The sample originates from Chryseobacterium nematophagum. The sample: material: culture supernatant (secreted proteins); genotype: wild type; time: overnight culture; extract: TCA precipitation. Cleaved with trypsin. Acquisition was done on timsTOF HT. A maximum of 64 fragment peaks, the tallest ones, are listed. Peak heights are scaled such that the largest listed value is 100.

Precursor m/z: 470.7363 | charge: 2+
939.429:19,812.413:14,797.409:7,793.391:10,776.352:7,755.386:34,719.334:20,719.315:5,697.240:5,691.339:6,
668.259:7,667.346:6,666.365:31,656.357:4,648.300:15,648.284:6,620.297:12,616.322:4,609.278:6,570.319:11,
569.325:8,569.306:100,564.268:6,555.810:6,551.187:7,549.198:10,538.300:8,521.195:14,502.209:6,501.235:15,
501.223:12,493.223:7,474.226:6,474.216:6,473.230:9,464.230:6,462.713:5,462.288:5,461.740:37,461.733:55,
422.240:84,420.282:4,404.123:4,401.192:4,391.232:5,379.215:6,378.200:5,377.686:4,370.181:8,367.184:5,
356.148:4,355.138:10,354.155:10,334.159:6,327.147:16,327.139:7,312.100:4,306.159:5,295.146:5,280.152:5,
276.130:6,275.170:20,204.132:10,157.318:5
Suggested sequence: QGWFFAGK
Confidence: 0.99
Theoretical neutral mass: 939.4603 Da; Mass error: -2.4 ppm; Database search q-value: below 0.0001; Observed mass: 939.458 Da
Annotated peaks: y2 +GK = 204.132, y3 +A = 275.170, y4 +F = 422.240, y5 +F = 569.306, y6 +W = 755.386, y6++ = 378.200, y7 +G = 812.413, b3-H2O = 354.155, b3-NH3 = 355.138, b4-H2O = 501.223, b4-NH3 = 502.209, b5-H2O = 648.300, b6-H2O = 719.334, b7-H2O = 776.352, p-H2O++ = 461.733, FF internal = 295.146